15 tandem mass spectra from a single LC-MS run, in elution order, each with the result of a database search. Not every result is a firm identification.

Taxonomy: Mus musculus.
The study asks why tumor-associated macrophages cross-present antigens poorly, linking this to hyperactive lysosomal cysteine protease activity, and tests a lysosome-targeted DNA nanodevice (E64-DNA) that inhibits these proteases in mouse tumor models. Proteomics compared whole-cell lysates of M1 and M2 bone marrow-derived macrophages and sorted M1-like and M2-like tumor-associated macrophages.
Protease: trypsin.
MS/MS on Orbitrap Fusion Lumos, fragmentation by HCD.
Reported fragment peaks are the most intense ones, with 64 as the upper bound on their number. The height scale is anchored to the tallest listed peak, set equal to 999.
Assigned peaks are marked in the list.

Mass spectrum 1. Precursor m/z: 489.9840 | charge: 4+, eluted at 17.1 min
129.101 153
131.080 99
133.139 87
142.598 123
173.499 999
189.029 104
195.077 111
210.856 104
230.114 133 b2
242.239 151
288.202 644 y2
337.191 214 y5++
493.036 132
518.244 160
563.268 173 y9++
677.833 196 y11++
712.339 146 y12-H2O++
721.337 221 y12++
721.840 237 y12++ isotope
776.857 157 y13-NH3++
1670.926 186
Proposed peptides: {"TQASQSTQAHEN(deam)NRDIR": "80%", "TQASQSTQAHENN(deam)RDIR": "5%"}
The doubt is over which residue is modified.

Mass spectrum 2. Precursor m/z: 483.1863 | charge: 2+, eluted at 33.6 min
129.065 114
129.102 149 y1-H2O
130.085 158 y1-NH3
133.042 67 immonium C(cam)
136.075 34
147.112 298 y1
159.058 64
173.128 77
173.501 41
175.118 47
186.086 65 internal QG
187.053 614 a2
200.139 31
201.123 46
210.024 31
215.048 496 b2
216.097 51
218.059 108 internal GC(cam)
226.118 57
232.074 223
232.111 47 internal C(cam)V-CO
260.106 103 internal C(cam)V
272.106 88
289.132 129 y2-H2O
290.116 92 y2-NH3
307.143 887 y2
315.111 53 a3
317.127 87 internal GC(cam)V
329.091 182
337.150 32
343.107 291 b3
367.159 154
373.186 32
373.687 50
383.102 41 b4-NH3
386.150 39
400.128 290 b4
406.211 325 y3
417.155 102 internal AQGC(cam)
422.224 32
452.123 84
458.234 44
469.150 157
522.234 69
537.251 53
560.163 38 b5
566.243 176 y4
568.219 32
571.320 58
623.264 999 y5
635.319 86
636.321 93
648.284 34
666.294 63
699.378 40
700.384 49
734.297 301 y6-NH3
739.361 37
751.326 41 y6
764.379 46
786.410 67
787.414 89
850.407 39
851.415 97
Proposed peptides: {"C(pyrocam)AQGC(cam)VC(cam)K": "75%"}

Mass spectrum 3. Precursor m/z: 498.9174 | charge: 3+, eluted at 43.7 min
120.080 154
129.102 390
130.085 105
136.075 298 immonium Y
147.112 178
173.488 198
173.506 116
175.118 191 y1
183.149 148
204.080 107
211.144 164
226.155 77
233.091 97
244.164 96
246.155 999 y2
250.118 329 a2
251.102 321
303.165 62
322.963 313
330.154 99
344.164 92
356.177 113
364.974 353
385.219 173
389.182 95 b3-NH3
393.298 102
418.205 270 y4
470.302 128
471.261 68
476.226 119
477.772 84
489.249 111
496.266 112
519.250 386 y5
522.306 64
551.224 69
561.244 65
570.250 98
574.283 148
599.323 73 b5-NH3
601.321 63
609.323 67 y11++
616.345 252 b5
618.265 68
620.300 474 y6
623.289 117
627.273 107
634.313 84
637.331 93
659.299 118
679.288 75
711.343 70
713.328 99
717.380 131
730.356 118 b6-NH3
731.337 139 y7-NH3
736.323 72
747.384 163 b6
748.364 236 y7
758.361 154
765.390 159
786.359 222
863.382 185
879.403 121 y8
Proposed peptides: {"NYKPIMQTTGN(deam)AR": "99%"}

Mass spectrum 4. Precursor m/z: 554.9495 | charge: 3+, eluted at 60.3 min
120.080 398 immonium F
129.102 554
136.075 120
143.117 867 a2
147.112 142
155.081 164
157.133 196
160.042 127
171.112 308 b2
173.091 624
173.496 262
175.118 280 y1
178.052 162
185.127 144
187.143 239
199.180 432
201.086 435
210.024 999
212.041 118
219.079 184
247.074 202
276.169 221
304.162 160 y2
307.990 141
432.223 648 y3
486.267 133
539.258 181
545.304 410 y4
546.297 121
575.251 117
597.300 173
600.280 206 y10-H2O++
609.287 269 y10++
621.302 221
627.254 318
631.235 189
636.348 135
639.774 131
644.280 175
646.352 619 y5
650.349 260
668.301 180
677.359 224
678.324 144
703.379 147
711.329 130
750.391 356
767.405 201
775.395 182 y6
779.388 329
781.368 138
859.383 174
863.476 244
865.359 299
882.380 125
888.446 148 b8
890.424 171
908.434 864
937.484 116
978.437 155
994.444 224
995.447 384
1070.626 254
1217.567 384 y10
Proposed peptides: {"AVFKPTDEETIQER": "98%"}

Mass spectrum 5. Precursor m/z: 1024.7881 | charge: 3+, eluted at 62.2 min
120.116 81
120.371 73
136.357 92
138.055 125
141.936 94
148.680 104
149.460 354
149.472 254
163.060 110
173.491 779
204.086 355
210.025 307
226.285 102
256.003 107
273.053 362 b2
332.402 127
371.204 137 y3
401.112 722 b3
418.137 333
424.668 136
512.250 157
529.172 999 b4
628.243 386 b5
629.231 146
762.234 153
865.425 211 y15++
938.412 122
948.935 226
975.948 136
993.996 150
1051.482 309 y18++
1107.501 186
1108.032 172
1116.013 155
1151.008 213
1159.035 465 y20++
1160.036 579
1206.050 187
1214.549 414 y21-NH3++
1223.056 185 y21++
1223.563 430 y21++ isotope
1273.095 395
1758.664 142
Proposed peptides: {"C(pyrocam)EQQVQSQDQENTSDLKNSEQIESHK": "40%"}

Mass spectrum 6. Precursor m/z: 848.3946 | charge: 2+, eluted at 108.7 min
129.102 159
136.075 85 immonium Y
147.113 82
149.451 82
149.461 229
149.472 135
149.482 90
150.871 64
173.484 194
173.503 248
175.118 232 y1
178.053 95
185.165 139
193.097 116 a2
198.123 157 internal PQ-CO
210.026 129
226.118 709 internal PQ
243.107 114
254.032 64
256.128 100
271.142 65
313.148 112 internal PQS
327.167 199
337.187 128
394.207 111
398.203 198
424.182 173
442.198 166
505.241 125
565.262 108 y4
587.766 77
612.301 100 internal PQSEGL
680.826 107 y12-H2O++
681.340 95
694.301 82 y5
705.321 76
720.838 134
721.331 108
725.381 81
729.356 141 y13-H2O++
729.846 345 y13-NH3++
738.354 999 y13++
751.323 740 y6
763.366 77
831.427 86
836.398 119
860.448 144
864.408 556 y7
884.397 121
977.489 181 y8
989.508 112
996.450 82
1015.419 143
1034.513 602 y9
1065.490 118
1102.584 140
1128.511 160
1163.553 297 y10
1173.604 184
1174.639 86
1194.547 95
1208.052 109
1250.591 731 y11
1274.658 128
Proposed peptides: {"GYPQSEGLLGEC(cam)MVR": "99%"}

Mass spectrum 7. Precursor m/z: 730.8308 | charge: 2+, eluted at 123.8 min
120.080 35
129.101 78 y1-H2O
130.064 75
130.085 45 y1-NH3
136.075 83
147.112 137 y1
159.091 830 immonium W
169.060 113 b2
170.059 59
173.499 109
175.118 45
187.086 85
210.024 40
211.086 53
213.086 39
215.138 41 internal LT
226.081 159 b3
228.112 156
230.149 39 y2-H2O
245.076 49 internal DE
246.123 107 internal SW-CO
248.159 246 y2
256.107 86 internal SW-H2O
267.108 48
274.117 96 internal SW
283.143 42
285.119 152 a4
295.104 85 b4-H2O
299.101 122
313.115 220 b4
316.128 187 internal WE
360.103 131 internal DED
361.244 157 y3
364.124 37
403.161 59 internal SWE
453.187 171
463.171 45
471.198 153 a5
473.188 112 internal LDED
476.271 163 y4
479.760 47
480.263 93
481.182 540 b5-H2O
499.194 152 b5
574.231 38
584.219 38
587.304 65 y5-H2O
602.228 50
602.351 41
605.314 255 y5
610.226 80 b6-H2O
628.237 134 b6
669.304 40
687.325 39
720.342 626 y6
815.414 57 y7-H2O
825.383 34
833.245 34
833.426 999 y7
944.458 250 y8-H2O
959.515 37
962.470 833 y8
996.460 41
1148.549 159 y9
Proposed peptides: {"AN(-nh3)GSWELDEDLTK": "70%"}

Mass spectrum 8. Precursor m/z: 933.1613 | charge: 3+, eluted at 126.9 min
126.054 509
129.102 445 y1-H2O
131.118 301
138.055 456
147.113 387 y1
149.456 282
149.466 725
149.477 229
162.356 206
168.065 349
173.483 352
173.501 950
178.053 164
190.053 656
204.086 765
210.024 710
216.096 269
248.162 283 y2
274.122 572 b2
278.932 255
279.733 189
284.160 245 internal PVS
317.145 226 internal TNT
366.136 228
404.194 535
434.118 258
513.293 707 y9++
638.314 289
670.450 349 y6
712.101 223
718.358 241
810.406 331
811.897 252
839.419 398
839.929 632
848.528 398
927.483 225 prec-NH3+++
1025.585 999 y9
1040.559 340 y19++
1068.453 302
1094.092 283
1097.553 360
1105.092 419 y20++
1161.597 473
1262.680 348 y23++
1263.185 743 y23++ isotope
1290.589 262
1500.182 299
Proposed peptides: {"LC(cam)TTLEADRPVSLTNTPEEPLIVTK": "90%"}

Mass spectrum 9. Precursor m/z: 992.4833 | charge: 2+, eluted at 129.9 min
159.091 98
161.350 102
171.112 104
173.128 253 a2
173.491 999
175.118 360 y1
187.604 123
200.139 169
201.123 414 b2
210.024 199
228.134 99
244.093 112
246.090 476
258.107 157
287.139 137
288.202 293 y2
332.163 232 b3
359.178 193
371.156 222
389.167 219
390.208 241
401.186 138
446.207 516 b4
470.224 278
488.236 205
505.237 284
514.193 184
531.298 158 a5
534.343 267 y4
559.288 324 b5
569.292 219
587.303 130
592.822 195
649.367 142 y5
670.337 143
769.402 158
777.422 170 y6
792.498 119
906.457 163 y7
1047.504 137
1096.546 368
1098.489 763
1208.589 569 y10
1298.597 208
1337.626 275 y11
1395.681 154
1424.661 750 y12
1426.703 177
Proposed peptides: {"SLMNISESQSEQDFVLR isolated at M+1": "99%"}

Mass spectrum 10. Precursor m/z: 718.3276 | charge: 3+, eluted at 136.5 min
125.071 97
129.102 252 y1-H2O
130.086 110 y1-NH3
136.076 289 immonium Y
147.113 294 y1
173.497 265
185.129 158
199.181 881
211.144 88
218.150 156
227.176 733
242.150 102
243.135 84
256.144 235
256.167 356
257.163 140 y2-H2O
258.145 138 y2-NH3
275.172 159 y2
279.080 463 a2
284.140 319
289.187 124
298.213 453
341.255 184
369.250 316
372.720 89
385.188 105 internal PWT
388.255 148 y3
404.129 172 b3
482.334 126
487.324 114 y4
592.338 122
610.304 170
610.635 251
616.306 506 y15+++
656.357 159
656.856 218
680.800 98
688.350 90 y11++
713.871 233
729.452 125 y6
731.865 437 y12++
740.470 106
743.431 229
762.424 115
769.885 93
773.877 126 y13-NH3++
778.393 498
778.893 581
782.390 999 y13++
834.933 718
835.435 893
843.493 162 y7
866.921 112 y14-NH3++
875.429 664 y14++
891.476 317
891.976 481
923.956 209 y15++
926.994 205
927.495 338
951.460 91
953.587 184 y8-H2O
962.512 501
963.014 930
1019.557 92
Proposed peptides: {"C(pyrocam)YPWTSC(cam)EDKNLEVLQK": "75%"}

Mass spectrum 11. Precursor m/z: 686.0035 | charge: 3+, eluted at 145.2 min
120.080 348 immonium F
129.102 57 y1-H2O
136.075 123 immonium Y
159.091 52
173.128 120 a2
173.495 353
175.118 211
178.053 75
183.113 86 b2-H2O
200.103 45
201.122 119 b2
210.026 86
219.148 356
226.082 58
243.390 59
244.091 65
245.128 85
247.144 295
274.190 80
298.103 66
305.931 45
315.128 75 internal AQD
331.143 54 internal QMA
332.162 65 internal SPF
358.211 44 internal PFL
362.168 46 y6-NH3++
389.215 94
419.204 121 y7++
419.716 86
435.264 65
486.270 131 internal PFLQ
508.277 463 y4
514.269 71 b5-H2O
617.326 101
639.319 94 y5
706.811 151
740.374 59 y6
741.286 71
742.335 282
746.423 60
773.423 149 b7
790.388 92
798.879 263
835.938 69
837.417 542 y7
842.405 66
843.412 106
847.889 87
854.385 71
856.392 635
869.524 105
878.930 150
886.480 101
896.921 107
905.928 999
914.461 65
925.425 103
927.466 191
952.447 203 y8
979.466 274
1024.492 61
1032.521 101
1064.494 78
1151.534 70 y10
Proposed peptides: {"ISSPFLQMAQDPTMPTYK isolated at M+1": "90%"}

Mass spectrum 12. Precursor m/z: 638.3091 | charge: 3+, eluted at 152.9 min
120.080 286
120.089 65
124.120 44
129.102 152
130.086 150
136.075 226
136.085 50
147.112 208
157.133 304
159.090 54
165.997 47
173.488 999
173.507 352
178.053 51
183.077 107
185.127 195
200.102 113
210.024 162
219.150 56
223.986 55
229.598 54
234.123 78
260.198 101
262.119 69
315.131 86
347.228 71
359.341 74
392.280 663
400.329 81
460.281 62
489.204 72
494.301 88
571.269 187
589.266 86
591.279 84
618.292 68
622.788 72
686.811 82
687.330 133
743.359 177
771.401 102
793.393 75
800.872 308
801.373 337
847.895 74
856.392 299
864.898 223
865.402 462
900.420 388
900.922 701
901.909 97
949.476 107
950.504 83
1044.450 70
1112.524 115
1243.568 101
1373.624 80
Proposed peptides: unassigned

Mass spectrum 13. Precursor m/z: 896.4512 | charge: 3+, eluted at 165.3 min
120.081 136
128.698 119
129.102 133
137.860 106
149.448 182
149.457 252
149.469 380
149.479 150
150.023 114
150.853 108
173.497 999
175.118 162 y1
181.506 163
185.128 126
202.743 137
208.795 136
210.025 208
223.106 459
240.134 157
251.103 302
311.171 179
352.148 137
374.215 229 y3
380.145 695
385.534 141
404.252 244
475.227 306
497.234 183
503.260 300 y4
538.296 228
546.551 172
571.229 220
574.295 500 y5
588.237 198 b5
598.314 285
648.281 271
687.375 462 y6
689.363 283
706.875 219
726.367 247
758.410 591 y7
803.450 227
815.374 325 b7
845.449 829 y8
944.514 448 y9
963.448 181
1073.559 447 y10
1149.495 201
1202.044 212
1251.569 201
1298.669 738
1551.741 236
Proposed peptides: {"QDC(cam)ALVQLSTPLSEAEVSALAEQAR isolated at M+1": "90%"}

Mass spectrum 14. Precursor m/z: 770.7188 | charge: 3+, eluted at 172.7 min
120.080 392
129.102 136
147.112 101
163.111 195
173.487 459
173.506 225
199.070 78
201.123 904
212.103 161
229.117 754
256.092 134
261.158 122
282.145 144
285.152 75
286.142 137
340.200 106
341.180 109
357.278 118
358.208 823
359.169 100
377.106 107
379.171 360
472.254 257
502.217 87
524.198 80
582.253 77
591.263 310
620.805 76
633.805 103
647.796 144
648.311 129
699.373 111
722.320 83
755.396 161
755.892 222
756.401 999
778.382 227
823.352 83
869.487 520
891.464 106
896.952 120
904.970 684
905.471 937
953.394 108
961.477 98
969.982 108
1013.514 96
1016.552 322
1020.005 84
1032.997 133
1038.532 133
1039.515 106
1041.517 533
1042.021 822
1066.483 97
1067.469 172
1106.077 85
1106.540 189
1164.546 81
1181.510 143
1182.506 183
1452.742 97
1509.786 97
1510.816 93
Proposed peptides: no confident match

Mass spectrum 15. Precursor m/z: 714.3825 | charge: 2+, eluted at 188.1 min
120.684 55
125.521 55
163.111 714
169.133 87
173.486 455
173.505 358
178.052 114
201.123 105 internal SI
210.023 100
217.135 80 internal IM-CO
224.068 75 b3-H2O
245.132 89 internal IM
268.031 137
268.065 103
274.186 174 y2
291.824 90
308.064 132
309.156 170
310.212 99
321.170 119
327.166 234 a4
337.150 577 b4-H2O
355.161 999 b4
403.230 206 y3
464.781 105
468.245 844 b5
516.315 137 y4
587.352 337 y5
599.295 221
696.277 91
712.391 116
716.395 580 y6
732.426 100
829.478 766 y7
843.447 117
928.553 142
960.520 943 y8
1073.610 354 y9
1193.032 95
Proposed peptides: {"GN(-nh3)SIIMLEALERV": "70%"}